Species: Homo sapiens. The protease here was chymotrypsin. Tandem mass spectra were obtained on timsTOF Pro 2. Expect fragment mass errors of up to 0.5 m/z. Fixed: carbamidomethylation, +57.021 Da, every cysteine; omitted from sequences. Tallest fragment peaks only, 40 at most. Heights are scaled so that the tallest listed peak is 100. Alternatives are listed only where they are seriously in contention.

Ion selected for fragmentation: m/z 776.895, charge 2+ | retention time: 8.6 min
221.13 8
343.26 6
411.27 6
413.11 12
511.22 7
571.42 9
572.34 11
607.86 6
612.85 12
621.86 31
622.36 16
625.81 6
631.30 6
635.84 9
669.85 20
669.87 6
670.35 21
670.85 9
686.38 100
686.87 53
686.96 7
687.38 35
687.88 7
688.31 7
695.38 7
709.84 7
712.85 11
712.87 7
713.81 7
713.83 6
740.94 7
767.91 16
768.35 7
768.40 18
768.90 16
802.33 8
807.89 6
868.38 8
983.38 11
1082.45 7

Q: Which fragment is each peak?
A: 343.26 b3; 511.22 y4; 621.86 b11++; 669.85 y11++; 686.38 b12++; 767.91 p-H2O++; 868.38 y7; 983.38 y8; 1082.45 y9

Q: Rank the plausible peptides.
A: TIKKVDKNDEAEY, 99%

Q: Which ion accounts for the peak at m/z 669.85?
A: The ion observed at m/z 669.85 is y11++. It represents the last 11 residues (KKVDKNDEAEY), charge 2+.

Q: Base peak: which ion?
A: The peak at m/z 686.38 is assigned to b12++, which represents the first 12 residues (TIKKVDKNDEAE), charge 2+.

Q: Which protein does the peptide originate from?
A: Neural cell adhesion molecule 1 (NCAM1, P13591), residues 273 to 285.

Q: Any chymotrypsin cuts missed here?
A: No, none.